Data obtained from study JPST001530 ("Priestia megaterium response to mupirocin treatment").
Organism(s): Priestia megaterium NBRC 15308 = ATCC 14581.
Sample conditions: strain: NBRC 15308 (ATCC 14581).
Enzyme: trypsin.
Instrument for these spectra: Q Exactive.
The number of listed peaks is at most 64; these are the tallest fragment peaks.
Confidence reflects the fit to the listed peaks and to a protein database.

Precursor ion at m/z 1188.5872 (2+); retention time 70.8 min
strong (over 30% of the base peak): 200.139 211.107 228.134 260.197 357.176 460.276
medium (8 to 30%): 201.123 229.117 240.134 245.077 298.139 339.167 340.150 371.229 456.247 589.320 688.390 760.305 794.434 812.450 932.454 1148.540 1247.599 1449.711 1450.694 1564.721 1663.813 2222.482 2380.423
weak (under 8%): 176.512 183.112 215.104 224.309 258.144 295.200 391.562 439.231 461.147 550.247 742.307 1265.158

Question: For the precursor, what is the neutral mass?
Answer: Using (m/z − 1.00728) × 2, the mass is 2375.160 Da.

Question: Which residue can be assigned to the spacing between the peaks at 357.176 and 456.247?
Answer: For a gap of 99.071, the match is valine (V), with residue mass 99.068.

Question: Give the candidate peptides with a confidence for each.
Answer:
1) NLEVEKVDTTVTDEDVEAELK 99%

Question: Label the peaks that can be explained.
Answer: b2 = 228.134, b3 = 357.176, b2-NH3 = 211.107, y4 = 460.276, y2 = 260.197, a2 = 200.139, y10 = 1148.540, b4 = 456.247, y14 = 1564.721, int EK-H2O = 240.134, y6 = 688.390, y3-H2O = 371.229, b3-H2O = 339.167, y5 = 589.320, b7 = 812.450, b3-NH3 = 340.150, int EV = 229.117, y8 = 932.454, y11 = 1247.599, b7-H2O = 794.434, int DE = 245.077, int TV = 201.123, y13 = 1449.711, int EK = 258.144, int VD = 215.104, int TV-H2O = 183.112

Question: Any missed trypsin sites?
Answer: No cut occurred after K6, so the count is 1.

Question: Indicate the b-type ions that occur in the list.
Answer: b2, b3, b4 and b7.